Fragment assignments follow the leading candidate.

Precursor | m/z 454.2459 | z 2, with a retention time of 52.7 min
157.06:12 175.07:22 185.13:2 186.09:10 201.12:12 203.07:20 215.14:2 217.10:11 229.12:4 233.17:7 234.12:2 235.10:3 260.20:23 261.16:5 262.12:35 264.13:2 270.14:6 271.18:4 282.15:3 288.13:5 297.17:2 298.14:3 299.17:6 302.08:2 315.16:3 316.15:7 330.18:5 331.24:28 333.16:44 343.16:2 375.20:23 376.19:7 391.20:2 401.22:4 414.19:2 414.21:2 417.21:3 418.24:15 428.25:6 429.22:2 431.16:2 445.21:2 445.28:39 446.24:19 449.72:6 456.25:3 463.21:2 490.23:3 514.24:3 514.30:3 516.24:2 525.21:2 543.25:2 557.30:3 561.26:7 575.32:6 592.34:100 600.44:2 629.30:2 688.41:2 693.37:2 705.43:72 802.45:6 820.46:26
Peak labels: 260.20 y2 | 331.24 y3 | 445.28 y4 | 592.34 y5 | 705.43 y6 | 820.46 y7 | 203.07 b2 | 316.15 b3 | 463.21 b4 | 428.25 y4-NH3 | 575.32 y5-NH3 | 802.45 y7-H2O | 298.14 b3-H2O | 445.21 b4-H2O | 175.07 a2 | 186.09 internal NA | 201.12 internal DL-CO | 229.12 internal DL | 233.17 internal LF-CO | 234.12 internal FN-CO | 261.16 internal LF | 262.12 internal FN | 299.17 internal NAL | 333.16 internal FNA | 375.20 internal LFN | 376.19 internal DLF | 446.24 internal LFNA | 490.23 internal DLFN
Assignment: SDLFNALK, almost certain
Chemical formula: C41H66N10O13; Theoretical neutral mass: 906.4811 Da; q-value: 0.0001; Measured neutral mass: 906.477 Da; Order not shown by the fragments: L7-K8

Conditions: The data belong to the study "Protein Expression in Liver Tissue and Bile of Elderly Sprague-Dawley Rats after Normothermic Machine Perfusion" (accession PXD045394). Species: Rattus norvegicus. The study asks how donor age affects liver graft quality during normothermic ex vivo machine perfusion. Livers from 3- and 12-month-old rats were either perfused for 6 hours at 37 °C or kept in static cold storage as reference (6 per group). Liver tissue and bile after perfusion were analysed by label-free proteomics. Conditions of this sample: strain: Sprague-Dawley; material: liver tissue. Enzyme: trypsin. Data were collected on impact II.